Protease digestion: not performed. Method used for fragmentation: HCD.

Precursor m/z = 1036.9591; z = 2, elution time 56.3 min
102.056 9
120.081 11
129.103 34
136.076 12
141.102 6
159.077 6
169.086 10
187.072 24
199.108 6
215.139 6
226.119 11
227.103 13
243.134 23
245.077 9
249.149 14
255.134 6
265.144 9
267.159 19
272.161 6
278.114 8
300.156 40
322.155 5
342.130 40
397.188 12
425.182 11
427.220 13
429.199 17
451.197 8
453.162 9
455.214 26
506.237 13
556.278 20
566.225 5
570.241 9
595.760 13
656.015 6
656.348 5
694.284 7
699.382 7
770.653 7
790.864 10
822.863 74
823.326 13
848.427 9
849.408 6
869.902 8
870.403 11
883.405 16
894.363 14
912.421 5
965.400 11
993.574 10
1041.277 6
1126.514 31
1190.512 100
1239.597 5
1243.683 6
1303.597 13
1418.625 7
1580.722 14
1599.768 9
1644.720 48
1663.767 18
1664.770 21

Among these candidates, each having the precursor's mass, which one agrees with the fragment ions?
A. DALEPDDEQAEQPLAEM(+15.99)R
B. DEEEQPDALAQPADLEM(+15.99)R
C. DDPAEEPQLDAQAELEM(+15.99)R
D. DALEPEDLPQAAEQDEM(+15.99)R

Which one? D, DALEPEDLPQAAEQDEM(+15.99)R. Matched b and y ions: 7 for A, 3 for B, 2 for C and 17 for D.

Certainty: high
Assignments: 102.056 Imm-E, 159.077 a2, 187.072 b2, 199.108 EP-28 internal, 215.139 LE-28 internal, 226.119 PQ internal, 227.103 EP internal, 243.134 LE internal, 245.077 ED internal, 272.161 a3, 300.156 b3, 322.155 y2, 342.130 PED internal, 429.199 b4, 451.197 y3, 455.214 PEDL internal, 566.225 y4, 595.760 y10^2, 694.284 y5, 790.864 y14-64^2, 822.863 y14^2, 823.326 y6, 883.405 b8, 894.363 y7, 965.400 y8, 1126.514 y10-64, 1190.512 y10, 1239.597 y11-64, 1303.597 y11, 1418.625 y12, 1580.722 y14-64, 1644.720 y14